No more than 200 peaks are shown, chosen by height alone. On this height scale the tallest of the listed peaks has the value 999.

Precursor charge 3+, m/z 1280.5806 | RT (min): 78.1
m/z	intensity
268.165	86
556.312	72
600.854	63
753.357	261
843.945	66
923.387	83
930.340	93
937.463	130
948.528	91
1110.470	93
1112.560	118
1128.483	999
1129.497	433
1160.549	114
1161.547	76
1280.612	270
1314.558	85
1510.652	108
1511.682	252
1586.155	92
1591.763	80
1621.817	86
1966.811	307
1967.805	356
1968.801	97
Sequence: ITAAQALAHAYFAQYHDPDDEPVADPYDQSFESR picked at isotope +1 55%
Neutral mass: 3838.720 Da (M+1 peak)
Ions assigned:
| m/z | ion |
|---|---|
| 268.165 | b3-H2O |
| 556.312 | b6 |
| 753.357 | y6 |
| 948.528 | b10 |
| 1110.470 | y9-H2O |
| 1128.483 | y9 |
| 1314.558 | y11 |
| 1510.652 | y13 |
| 1966.811 | y17 |
| 1967.805 | y17 iso1 |
| 1968.801 | y17 iso2 |

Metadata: Sample organism: Homo sapiens. Sample conditions: clinical group: rheumatoid arthritis; material: CD4+ T cells; method: LC-MS/MS Q Exactive. Protease: trypsin. Method used for fragmentation: HCD.